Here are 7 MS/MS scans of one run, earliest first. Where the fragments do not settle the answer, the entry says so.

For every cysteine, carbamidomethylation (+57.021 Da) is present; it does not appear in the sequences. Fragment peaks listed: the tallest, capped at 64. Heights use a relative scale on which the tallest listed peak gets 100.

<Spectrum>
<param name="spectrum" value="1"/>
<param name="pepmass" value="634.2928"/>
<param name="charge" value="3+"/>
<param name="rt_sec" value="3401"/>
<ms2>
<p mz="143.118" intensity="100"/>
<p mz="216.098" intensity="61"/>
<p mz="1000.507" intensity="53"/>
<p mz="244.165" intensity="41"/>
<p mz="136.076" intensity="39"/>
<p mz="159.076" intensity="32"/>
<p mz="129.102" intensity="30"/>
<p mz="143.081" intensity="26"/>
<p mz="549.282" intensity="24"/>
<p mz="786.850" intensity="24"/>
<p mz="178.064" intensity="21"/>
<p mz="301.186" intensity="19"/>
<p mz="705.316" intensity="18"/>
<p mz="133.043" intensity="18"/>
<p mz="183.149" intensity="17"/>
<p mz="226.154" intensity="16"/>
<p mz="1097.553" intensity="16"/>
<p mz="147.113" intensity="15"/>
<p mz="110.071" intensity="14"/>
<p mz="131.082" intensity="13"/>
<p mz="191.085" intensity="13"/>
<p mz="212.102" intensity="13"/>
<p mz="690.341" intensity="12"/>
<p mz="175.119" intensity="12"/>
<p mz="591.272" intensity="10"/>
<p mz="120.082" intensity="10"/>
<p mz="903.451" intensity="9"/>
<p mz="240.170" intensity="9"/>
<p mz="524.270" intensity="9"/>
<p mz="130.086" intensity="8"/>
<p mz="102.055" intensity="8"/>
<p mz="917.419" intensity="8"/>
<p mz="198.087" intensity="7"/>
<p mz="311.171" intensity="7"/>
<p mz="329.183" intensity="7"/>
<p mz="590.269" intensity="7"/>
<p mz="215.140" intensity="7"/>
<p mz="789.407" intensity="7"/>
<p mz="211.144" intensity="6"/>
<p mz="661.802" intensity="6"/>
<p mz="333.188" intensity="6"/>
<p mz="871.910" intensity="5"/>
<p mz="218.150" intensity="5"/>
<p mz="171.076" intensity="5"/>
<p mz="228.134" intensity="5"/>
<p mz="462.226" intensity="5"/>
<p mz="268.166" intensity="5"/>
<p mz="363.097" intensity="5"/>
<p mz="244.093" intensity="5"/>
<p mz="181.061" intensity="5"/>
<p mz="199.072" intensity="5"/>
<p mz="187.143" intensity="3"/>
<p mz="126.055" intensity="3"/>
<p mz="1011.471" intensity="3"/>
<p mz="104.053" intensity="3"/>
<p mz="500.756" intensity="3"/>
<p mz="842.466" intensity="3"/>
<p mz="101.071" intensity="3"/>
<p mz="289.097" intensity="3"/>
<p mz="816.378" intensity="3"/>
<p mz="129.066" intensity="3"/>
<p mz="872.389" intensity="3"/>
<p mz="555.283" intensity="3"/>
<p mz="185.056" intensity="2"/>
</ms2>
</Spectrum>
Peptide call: TGGLYSCDITSRGPCTR
Est. probability: 99%
Other possibilities: n/a
Chemical formula: C76H125N25O28S2
Source protein: Integrin alpha-6 (Itga6, Q61739)
Measured neutral mass: 1899.857 Da
Marked peaks:
  131.082 a2
  133.043 imm C(cam)
  136.076 imm Y
  159.076 b2
  175.119 y1
  198.087 b3-H2O
  216.098 b3
  228.134 internal GGL
  301.186 a4
  311.171 b4-H2O
  329.183 b4
  363.097 internal SCD
  524.270 y9²⁺
  590.269 y5
  661.802 y11²⁺
  705.316 y12²⁺
  786.850 y13²⁺
  816.378 y7-NH3
  871.910 y15²⁺
  917.419 y8-NH3

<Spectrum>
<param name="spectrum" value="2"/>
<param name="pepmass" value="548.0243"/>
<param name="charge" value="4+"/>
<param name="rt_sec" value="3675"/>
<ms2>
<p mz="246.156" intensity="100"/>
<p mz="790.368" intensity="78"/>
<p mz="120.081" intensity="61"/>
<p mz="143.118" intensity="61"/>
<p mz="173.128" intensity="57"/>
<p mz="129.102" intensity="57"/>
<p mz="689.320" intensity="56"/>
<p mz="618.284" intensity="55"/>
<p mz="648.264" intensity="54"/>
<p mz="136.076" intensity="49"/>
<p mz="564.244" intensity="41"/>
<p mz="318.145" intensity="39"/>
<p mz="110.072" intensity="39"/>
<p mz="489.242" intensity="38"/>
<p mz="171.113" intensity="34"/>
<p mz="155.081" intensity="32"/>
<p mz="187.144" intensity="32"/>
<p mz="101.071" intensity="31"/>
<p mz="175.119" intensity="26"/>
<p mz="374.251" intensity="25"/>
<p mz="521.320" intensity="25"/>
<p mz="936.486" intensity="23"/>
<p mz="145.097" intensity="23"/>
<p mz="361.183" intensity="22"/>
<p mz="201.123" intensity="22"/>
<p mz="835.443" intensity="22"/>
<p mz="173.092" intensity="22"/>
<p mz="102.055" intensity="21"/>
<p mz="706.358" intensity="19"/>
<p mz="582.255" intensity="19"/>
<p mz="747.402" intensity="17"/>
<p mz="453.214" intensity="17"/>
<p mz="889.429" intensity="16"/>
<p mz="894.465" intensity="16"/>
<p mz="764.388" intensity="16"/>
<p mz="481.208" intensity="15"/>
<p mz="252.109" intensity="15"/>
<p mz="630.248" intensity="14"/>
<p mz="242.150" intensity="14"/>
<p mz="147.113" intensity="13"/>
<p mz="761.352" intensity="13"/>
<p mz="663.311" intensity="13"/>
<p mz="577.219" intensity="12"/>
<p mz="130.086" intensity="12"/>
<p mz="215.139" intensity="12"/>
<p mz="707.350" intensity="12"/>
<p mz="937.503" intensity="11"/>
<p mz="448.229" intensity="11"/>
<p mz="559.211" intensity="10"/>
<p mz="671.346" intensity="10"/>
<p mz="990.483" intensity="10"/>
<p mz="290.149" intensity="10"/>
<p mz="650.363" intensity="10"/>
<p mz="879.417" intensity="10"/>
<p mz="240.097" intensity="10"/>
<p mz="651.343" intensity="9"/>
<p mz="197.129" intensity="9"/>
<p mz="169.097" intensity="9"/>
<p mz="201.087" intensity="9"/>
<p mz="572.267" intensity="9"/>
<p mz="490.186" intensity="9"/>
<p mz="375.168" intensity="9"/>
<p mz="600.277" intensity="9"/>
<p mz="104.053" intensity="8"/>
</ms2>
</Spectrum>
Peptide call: KMDDSALQLNHTANEFARK
Est. probability: 99%
Other possibilities: n/a
Chemical formula: C92H149N29O31S
Measured neutral mass: 2188.068 Da
Marked peaks:
  101.071 imm Q
  102.055 imm E
  104.053 imm M
  110.072 imm H
  120.081 imm F
  129.102 y1-H2O
  130.086 y1-NH3
  147.113 y1
  374.251 y3
  375.168 b3
  521.320 y4
  559.211 b5-H2O
  630.248 b6-H2O
  648.264 b6
  650.363 y5
  706.358 y12-NH3²⁺
  761.352 b7
  835.443 y7
  936.486 y8

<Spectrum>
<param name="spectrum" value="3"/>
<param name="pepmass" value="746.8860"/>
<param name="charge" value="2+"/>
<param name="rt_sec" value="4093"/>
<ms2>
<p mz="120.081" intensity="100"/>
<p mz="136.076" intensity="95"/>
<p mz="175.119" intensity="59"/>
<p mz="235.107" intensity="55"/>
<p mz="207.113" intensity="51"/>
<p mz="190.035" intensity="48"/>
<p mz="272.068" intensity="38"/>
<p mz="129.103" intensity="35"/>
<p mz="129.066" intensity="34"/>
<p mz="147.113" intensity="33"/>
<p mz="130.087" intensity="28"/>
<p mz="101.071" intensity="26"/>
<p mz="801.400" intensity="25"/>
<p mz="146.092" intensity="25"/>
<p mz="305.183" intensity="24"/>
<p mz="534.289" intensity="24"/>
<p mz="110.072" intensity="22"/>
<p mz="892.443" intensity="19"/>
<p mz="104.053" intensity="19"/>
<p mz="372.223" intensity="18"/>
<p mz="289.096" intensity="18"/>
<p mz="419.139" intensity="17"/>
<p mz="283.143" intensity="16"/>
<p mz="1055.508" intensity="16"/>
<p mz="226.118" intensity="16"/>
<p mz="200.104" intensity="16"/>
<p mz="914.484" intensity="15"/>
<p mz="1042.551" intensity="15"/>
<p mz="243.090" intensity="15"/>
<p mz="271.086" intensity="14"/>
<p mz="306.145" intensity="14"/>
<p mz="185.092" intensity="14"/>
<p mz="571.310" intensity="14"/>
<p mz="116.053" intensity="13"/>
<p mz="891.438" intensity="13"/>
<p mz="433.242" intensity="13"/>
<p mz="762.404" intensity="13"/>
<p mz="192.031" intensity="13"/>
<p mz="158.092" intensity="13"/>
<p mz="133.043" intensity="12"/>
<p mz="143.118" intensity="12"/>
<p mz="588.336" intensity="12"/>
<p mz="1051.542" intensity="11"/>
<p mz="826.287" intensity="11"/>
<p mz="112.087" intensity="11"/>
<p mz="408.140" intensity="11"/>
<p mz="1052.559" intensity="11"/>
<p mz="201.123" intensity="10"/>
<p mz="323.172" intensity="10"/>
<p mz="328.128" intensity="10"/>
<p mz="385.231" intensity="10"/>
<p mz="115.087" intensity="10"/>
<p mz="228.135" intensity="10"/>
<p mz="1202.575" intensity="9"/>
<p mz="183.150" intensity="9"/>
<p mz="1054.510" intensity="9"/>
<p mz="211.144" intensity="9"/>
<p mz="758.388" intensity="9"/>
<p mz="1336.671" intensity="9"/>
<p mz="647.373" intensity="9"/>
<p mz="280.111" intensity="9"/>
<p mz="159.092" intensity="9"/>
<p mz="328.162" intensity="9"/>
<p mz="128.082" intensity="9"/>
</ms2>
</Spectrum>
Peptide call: AYAQQLTEWARR
Est. probability: 90%
Other possibilities: n/a
Chemical formula: C66H101N21O19
Measured neutral mass: 1491.757 Da
Marked peaks:
  101.071 imm Q
  112.087 imm R-NH3
  136.076 imm Y
  158.092 y1-NH3
  159.092 imm W
  175.119 y1
  207.113 a2
  235.107 b2
  306.145 b3
  328.162 internal AQQ
  385.231 y3-NH3
  571.310 y4-NH3
  588.336 y4
  758.388 b7-H2O
  801.400 y6-NH3
  914.484 y7-NH3
  1042.551 y8-NH3

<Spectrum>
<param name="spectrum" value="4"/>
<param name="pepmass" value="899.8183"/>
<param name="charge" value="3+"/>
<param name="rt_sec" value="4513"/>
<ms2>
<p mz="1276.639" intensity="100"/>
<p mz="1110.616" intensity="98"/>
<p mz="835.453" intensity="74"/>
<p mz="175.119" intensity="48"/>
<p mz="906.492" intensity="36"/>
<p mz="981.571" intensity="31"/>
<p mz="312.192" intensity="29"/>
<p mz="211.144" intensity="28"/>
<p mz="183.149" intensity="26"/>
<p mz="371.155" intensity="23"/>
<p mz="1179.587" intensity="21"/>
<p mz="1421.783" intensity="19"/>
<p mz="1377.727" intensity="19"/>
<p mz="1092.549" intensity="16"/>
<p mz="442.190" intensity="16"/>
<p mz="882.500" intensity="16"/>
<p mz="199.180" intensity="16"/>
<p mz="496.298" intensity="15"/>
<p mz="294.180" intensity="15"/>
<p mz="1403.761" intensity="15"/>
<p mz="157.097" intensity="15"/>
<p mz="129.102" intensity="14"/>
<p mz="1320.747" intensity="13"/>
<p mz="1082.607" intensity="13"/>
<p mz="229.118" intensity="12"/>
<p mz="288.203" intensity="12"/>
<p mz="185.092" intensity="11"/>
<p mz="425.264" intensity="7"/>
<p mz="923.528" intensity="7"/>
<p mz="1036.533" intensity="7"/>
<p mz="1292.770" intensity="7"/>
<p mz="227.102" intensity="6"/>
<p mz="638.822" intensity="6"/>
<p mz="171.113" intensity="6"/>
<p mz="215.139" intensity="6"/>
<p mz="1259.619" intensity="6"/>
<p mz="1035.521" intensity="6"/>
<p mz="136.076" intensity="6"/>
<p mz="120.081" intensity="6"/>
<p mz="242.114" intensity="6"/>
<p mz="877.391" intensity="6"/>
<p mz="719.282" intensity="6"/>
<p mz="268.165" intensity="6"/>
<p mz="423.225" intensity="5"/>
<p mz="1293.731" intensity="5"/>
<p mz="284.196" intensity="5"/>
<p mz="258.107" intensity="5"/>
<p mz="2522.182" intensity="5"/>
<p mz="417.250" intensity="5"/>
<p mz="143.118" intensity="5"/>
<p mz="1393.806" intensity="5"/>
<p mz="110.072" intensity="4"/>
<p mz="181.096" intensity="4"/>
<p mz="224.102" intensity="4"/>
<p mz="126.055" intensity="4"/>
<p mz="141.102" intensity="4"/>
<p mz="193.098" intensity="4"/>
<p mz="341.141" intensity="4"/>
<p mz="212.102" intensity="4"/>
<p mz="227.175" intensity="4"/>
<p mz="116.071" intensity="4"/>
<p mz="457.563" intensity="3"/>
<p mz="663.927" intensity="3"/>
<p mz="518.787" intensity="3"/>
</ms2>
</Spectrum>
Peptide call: LLQERELVEPLTPSGEAPNQAHLR
Est. probability: 99%
Other possibilities: n/a
Chemical formula: C117H193N35O38
Source protein: Epidermal growth factor receptor (Egfr, Q01279)
Measured neutral mass: 2696.433 Da
Marked peaks:
  110.072 imm H
  157.097 internal PS-CO
  175.119 y1
  183.149 internal PL-CO
  185.092 internal PS
  199.180 a2
  211.144 internal PL
  212.102 internal PN
  215.139 internal LT
  224.102 internal PSG-H2O
  227.102 internal EP
  227.175 b2
  229.118 internal VE
  242.114 internal PSG
  258.107 internal QE
  288.203 y2
  294.180 internal PLT-H2O
  312.192 internal PLT
  371.155 internal PSGE
  425.264 y3
  442.190 internal PSGEA
  496.298 y4
  638.822 y12²⁺
  835.453 y7
  882.500 b7
  906.492 y8
  981.571 b8
  1035.521 y9
  1036.533 y9+i
  1092.549 y10
  1110.616 b9
  1179.587 y11
  1259.619 y12-NH3
  1276.639 y12
  1320.747 b11
  1393.806 a12
  1421.783 b12

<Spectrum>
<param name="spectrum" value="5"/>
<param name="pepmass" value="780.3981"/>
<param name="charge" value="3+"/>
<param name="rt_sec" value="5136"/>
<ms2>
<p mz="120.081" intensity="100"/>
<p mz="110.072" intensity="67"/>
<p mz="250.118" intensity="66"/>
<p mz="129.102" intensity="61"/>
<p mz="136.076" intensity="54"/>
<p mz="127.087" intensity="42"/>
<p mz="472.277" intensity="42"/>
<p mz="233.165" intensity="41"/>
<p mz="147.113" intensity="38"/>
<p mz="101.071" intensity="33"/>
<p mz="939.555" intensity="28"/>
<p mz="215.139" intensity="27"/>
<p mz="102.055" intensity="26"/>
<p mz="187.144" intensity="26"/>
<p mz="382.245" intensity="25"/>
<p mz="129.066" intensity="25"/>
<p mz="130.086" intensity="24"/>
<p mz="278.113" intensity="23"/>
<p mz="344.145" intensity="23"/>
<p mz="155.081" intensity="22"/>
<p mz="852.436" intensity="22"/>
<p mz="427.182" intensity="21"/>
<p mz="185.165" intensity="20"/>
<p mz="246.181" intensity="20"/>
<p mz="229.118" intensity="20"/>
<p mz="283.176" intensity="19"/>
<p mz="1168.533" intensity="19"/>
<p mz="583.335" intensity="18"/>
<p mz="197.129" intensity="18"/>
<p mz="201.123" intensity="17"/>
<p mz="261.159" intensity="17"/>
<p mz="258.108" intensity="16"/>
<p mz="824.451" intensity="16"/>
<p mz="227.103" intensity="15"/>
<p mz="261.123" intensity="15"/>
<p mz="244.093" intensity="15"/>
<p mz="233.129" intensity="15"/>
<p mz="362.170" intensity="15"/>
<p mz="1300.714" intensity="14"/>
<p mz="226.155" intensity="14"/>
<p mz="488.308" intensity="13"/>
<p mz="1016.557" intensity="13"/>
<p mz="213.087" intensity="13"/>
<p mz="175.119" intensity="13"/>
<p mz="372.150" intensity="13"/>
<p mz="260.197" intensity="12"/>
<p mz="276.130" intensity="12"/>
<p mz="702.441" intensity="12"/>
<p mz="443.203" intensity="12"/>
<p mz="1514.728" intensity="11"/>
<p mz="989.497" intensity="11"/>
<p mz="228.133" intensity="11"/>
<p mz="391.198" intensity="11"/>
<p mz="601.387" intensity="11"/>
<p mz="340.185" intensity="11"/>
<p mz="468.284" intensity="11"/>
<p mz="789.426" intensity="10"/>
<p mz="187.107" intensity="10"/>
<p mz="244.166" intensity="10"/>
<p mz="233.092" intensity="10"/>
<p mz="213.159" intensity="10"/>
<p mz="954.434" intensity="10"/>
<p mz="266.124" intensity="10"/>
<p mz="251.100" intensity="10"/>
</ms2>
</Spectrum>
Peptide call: GPKVDINTPDVDVHGPDWHLK
Est. probability: 55%
Other possibilities: GPKVDIDVPDVDVHGPDWHLK as its M+1 isotope [35%]
More than one sequence is compatible with the scan.
Measured neutral mass: 2338.172 Da
Marked peaks (top candidate):
  110.072 imm H
  127.087 a2
  129.102 y1-H2O
  130.086 y1-NH3
  147.113 y1
  155.081 b2
  260.197 y2
  283.176 b3
  382.245 b4
  427.182 internal PDVD
  583.335 y4
  852.436 y7
  989.497 y8
  1514.728 y13

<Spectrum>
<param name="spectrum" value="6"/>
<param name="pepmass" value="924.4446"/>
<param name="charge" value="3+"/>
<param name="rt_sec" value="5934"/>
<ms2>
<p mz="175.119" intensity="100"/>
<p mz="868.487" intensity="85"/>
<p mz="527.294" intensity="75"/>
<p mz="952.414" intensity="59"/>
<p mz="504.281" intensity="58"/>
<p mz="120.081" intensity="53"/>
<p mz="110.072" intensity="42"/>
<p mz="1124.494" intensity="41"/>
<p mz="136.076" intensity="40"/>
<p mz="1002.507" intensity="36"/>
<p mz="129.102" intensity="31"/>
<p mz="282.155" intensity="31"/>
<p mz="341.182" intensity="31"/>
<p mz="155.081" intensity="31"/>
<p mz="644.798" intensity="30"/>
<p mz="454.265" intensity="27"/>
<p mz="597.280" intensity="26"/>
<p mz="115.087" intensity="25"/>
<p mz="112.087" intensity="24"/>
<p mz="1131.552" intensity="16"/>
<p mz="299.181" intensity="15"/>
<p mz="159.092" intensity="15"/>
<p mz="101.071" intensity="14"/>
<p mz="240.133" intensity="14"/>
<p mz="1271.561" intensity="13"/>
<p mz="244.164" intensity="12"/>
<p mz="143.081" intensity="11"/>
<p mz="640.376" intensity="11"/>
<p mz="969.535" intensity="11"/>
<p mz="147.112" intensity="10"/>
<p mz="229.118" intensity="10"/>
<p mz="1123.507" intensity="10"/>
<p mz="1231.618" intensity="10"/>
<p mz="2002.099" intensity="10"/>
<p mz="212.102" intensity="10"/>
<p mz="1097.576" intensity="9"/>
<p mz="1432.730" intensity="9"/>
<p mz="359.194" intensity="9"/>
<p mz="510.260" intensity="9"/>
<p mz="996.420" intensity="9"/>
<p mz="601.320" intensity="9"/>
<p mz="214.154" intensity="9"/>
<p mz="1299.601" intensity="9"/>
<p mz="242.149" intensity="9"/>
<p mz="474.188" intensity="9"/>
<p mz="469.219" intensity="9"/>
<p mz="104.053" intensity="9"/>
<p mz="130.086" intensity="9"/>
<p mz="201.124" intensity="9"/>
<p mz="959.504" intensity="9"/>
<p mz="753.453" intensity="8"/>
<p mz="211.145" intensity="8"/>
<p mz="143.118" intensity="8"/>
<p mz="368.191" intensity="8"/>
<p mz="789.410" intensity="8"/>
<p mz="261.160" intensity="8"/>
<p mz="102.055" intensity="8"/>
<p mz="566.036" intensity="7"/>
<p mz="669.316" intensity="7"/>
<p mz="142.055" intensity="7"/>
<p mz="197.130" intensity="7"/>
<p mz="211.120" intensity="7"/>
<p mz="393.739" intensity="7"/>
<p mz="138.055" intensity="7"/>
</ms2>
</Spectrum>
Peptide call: AARLDILDTAGQEEFGAMREQYMR
Est. probability: 99%
Other possibilities: n/a
Chemical formula: C117H187N35O39S2
Source protein: Ras-related protein R-Ras2 (RRAS2, P62070)
Measured neutral mass: 2770.312 Da
Marked peaks:
  101.071 imm Q
  102.055 imm E
  104.053 imm M
  112.087 imm R-NH3
  115.087 a2
  120.081 imm F
  136.076 imm Y
  143.081 b2
  175.119 y1
  201.124 internal LD-CO
  229.118 internal LD
  282.155 b3-NH3
  299.181 b3
  469.219 y3
  510.260 b5-NH3
  527.294 b5
  597.280 y4
  640.376 b6
  644.798 y10²⁺
  753.453 b7
  868.487 b8
  952.414 y16²⁺
  969.535 b9
  1097.576 b11
  1123.507 y9-H2O
  1124.494 y9-NH3
  1271.561 y10-NH3

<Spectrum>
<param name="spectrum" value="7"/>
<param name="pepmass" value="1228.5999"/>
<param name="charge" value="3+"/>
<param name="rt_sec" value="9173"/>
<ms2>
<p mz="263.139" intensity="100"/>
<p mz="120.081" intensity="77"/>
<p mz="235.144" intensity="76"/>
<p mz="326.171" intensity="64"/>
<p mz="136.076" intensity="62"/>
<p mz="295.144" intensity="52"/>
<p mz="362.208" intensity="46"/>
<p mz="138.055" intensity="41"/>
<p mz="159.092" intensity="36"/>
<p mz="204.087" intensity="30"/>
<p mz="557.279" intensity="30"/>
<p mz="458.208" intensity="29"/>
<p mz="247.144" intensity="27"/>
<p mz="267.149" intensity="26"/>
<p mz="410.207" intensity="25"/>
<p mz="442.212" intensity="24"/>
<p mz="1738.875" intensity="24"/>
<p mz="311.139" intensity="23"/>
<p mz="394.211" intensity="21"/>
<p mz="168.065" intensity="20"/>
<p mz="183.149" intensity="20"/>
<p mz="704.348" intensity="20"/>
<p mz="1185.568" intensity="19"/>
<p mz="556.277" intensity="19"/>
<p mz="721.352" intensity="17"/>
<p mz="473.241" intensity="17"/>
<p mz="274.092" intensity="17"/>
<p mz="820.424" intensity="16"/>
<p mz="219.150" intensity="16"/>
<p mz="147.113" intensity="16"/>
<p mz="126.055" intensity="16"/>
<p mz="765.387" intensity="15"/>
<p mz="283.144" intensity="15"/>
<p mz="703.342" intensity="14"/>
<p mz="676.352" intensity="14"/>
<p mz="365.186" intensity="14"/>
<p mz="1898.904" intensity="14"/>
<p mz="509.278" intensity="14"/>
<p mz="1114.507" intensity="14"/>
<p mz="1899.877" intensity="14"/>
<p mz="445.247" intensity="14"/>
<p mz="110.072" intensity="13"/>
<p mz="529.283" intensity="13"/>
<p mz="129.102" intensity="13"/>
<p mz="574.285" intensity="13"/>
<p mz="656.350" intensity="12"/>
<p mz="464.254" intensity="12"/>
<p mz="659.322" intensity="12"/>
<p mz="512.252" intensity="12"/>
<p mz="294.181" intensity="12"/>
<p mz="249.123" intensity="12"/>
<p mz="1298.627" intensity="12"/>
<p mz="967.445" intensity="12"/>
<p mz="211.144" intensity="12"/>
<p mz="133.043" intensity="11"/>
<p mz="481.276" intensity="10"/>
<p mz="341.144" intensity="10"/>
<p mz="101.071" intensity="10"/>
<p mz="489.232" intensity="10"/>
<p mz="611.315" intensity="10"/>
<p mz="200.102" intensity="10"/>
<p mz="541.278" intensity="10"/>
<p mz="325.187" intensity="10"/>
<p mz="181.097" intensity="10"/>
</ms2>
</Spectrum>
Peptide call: YVVFFFYPLDFTFVCPTEIIAFSDRADEFK
Est. probability: 90%
Other possibilities: n/a
Chemical formula: C180H247N35O47S
Source protein: Peroxiredoxin-1 (Prdx1, P35700)
Measured neutral mass: 3682.778 Da
Marked peaks:
  120.081 imm F
  129.102 y1-H2O
  133.043 imm C(cam)
  136.076 imm Y
  147.113 y1
  235.144 a2
  263.139 b2
  294.181 y2
  326.171 internal PLD
  362.208 b3
  394.211 internal VFF
  442.212 internal FFF
  458.208 internal FFY
  473.241 internal PLDF
  489.232 internal YPLD
  509.278 b4
  541.278 internal VFFF
  574.285 internal PLDFT
  656.350 b5
  721.352 internal PLDFTF
  765.387 y6
  967.445 y8
  1114.507 y9
  1185.568 y10
  1298.627 y11
  1738.875 y15
  1898.904 y16

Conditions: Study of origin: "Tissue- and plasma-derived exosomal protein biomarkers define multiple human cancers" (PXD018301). Species listed for the study: Homo sapiens and Mus musculus. Sample conditions: strain: Pan02 (pancreatic cancer cell line); material: exosomes from cell culture supernatant; extract: sequential ultracentrifugation, tryptic digest. Proteins were proteolysed with trypsin. Fragment ions were generated by HCD.